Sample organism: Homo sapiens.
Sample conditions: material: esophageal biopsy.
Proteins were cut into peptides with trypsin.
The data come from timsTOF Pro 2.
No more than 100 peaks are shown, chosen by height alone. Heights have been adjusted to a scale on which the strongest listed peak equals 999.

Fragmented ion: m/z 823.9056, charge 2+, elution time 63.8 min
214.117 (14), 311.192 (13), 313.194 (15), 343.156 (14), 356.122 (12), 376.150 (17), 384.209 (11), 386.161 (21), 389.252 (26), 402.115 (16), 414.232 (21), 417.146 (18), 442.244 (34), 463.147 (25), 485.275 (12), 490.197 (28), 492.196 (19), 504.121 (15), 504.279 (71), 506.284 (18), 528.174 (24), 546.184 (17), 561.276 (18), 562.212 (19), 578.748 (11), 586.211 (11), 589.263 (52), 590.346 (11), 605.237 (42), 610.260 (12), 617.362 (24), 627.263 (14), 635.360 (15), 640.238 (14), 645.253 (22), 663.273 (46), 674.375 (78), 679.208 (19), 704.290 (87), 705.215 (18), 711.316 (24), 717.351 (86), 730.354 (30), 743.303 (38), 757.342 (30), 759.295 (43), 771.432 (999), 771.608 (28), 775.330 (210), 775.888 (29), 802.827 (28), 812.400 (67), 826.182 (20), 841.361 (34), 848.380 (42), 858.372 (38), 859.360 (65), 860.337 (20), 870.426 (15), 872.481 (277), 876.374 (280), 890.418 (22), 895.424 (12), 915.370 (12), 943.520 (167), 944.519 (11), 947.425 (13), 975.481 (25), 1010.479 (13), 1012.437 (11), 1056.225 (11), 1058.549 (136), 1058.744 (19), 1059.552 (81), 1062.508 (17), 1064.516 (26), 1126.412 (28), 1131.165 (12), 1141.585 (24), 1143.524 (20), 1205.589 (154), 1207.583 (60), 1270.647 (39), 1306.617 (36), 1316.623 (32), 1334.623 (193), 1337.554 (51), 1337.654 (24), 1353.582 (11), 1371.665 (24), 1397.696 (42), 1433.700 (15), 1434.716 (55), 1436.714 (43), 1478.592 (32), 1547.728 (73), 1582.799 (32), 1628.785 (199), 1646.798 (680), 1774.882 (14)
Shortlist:
- VNVEM[Oxidation]DATPGIDLTR (prob. 0.99)
Error: -0.9 ppm
Intensity explained: 69%
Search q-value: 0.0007
Protein's organism: Homo sapiens
Neutral mass: 1645.797 Da
Stretches of unproven order: T14-R15
Fragment assignments: 214.117 is b2, 376.150 is VEM[Oxidation] internal, 389.252 is y3, 463.147 is EM[Oxidation]DA internal, 490.197 is NVEM[Oxidation] internal, 504.279 is y4, 589.263 is b5, 617.362 is y5, 674.375 is y6, 704.290 is b6, 717.351 is y13^2, 771.432 is y7, 775.330 is b7, 848.380 is a8, 858.372 is b8-18, 859.360 is b8-17, 872.481 is y8, 876.374 is b8, 943.520 is y9, 944.519 is y9+i, 1012.437 is b10-18, 1058.549 is y10, 1059.552 is y10+i, 1141.585 is y11-64, 1143.524 is b11, 1205.589 is y11, 1316.623 is y12-18, 1334.623 is y12, 1371.665 is b13, 1433.700 is y13, 1547.728 is y14, 1646.798 is parent